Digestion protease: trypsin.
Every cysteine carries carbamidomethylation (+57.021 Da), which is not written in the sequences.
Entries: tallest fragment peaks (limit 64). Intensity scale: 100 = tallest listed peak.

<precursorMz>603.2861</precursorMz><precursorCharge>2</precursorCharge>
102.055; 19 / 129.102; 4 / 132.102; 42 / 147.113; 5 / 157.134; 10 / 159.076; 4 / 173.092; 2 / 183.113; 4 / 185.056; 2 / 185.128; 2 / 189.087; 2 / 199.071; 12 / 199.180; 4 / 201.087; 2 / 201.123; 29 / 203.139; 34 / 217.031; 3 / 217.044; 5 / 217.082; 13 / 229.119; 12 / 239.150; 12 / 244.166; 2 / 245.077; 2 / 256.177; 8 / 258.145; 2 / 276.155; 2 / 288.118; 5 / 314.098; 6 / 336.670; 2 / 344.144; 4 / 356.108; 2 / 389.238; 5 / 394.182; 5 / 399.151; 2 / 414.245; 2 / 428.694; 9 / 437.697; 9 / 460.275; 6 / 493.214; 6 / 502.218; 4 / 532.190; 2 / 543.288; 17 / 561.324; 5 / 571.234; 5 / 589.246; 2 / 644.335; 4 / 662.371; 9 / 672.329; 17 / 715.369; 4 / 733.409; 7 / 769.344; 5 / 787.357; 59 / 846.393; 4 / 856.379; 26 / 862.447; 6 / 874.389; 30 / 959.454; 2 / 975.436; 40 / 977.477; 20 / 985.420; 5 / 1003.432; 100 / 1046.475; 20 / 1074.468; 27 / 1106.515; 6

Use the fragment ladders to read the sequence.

The 2+ precursor at m/z 603.2861 corresponds to a neutral mass of 1204.558 Da.

b fragments, read from the N-terminus, starting with one proton (1.007):
b2 256.177: +255.170 = a gap consistent with R + V
b4 414.245: +158.068 = a gap consistent with A + S, or G + T
b5 543.288: +129.043 = E
b6 672.329: +129.041 = E
b7 787.357: +115.028 = D
b8 874.389: +87.032 = S
b9 1003.432: +129.043 = E
b10 1074.468: +71.036 = A
The gap from the last b ion to the whole peptide (MH+, less water) is 113.09, which corresponds to L/I

These singly charged ions give only part of the sequence: {255.170}{158.068}EEDSEAL. Read L as L or I.

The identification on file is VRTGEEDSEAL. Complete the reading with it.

Gap 255.170 -> VR (255.170)
Gap 158.068 -> TG (158.069)
The whole peptide comes to 1204.557 Da, against 1204.558 measured.

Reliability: high
Fragment ions: 1003.432 b9, 787.357 b7, 132.102 y1, 975.436 a9, 203.139 y2, 874.389 b8, 1074.468 b10, 856.379 b8-H2O, 1046.475 a10, 102.055 imm. E, 543.288 b5, 672.329 b6, 217.082 internal SE, 199.071 internal SE-H2O, 239.150 b2-NH3, 428.694 b8-H2O²⁺, 437.697 b8²⁺, 256.177 b2, 493.214 b9-H2O²⁺, 769.344 b7-H2O, 985.420 b9-H2O, 394.182 b7²⁺, 288.118 internal TGE, 644.335 a6, 502.218 b9²⁺, 846.393 a8, 159.076 internal TG, 245.077 internal ED, 201.087 internal EA, 336.670 b6²⁺, 414.245 b4, 189.087 internal SE-CO, 185.128 y2-H2O, 173.092 internal EA-CO